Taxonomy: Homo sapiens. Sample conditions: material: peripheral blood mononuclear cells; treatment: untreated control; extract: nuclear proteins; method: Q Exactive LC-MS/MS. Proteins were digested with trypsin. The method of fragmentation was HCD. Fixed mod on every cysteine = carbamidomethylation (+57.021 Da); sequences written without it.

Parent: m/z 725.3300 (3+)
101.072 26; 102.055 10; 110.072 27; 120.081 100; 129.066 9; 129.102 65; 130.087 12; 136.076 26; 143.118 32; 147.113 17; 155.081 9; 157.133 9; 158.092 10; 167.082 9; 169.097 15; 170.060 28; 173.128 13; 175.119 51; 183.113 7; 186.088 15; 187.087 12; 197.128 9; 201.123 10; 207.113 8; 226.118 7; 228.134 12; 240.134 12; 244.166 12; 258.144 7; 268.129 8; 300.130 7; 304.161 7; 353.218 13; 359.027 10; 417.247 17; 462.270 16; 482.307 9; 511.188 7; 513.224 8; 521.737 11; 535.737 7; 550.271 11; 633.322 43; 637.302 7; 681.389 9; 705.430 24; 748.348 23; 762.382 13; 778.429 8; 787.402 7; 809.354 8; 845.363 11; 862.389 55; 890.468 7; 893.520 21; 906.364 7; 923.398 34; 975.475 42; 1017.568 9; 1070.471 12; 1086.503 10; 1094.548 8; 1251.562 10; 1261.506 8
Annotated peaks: y1 175.12; y2 304.16; y3 417.25; y5 633.32; y6 748.35; y7 862.39; y8 975.48; b2 186.09; b3 300.13; b5 550.27; b6 637.30; b8 809.35; b9 923.40; b10 1070.47; b10(2+) 535.74; y7-17 845.36; y9-18 1086.50; b9-17 906.36; a2 158.09; internal NL 228.13; Imm-E 102.06; Imm-H 110.07; Imm-F 120.08
ID: ANNLHSGDNFQ(deam)LNDSEIER
Match confidence: strong, 90%
Also possible: ANNLHSGDNFQLNDSEIER as its M+1 isotope (very weak, 10%)
The extra dalton could be deamidation or an isotope peak.
Formula: C89H136N28O36
Theoretical neutral mass: 2172.9672 Da
Precursor error: +0.4 ppm
Protein match: Oxysterol-binding protein-related protein 8 (OSBPL8, Q9BZF1)
Organism: Homo sapiens
Precursor neutral mass: 2172.968 Da